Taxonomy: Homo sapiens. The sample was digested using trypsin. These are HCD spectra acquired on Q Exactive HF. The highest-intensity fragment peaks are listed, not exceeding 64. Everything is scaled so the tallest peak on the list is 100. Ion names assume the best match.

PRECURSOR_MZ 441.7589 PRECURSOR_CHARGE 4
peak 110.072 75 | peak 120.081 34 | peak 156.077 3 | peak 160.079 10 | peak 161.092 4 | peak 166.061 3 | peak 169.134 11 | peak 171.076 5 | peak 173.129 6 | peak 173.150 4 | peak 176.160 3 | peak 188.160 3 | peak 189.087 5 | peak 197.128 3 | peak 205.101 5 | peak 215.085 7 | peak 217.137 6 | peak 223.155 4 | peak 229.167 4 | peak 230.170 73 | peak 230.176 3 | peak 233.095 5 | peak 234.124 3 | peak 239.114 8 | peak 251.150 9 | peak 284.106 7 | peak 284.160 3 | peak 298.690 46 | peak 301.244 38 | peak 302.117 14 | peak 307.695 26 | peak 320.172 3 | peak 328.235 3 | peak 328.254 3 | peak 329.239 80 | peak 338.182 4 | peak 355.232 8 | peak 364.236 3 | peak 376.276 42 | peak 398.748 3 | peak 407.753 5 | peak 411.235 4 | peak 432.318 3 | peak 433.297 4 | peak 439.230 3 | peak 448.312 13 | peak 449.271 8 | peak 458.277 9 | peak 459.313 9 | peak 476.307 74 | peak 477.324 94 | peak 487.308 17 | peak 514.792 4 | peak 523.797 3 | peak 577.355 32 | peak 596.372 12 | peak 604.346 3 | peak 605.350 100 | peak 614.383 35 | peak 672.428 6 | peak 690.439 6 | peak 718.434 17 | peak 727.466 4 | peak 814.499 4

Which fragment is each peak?
376.276: y1+, 477.324: y2+, 614.383: y3+, 307.695: y3++, 727.466: y4+, 364.236: y4++, 814.499: y5+, 407.753: y5++, 458.277: y6++, 523.797: y7++, 329.239: b1+, 476.307: b2+, 605.350: b3+, 718.434: b4+, 459.313: y2-H2O+, 596.372: y3-H2O+, 298.690: y3-H2O++, 355.232: y4-H2O++, 398.748: y5-H2O++, 449.271: y6-H2O++, 514.792: y7-H2O++, 301.244: a1+, 448.312: a2+, 577.355: a3+, 690.439: a4+, 161.092: TS-CO internal, 171.076: TS-H2O internal, 189.087: TS internal, 205.101: MT-CO internal, 215.085: MT-H2O internal, 223.155: LH-CO internal, 233.095: MT internal, 239.114: HT internal, 251.150: LH internal, 320.172: SLH-H2O internal, 338.182: SLH internal, 439.230: TSLH internal, 110.072: immonium H, 120.081: immonium F, 230.170: whole tag

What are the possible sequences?
- [TMT6plex]-VFELMTSLHTK[TMT6plex]	99%

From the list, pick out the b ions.
b1, b2, b3 and b4.